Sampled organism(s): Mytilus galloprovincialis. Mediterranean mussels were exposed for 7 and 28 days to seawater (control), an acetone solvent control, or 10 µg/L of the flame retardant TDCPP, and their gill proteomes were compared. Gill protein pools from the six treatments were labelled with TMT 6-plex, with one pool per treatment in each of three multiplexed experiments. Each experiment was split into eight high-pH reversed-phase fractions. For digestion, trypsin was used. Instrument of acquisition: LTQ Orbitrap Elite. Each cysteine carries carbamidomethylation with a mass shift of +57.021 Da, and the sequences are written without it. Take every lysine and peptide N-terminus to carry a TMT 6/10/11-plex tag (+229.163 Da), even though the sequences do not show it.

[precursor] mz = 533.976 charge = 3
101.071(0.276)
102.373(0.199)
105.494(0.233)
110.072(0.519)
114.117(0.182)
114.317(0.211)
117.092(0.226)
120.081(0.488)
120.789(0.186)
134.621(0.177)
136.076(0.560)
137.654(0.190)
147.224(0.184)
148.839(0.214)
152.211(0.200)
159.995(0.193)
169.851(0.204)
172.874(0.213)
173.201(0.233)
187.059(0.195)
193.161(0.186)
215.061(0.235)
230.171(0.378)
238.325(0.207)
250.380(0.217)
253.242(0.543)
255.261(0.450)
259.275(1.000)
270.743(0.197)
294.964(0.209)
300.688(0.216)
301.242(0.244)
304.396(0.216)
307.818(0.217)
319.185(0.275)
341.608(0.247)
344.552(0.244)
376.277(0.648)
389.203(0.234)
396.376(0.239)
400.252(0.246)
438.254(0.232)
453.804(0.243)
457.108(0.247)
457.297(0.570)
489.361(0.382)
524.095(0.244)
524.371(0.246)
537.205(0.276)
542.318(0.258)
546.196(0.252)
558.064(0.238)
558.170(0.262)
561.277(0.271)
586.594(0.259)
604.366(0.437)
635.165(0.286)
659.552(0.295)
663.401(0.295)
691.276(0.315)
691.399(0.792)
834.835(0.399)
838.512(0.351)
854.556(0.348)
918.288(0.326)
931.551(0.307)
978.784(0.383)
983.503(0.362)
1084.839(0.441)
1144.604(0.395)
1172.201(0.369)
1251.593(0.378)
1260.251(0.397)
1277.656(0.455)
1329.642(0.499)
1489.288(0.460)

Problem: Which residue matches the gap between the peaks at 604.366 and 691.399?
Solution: Peak-to-peak difference 87.033; matches serine (S), residue mass 87.032.

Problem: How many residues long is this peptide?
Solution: The peptide is 9 residues long.

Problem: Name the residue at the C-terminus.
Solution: Lysine, written K.

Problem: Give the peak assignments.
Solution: 101.071 [immonium Q] | 120.081 [immonium F] | 136.076 [immonium Y] | 230.171 [intact tag] | 301.242 [a1+] | 376.277 [y1+] | 457.297 [b2+] | 489.361 [y2+] | 604.366 [b3+] | 663.401 [a4+] | 691.399 [b4+] | 983.503 [b6+]

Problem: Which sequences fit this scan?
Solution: {"VQFSYEQLK": "99%"}

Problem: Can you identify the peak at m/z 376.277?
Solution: You are looking at y1+ at m/z 376.277, which corresponds to the last residue (K), charge 1+.